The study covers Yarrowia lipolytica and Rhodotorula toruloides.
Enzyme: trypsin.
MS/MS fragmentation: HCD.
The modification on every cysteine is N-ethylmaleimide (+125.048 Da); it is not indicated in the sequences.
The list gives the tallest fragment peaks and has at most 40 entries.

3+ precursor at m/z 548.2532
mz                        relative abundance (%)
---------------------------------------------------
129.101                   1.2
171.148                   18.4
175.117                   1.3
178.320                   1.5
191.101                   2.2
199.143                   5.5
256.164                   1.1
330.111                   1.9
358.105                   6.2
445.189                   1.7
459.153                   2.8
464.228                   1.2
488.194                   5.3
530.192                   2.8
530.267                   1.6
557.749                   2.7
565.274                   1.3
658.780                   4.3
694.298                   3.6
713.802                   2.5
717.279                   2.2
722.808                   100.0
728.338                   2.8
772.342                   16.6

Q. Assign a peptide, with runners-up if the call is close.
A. VVGASDRDDYTAMSR
P(correct): 99%
Also possible: none

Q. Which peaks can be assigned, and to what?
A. 171.148 (a2), 175.117 (y1), 199.143 (b2), 256.164 (b3), 464.228 (y4), 557.749 (y9++), 565.274 (y5), 658.780 (y11++), 694.298 (y12++), 713.802 (y13-H2O++), 722.808 (y13++), 728.338 (y6), 772.342 (y14++)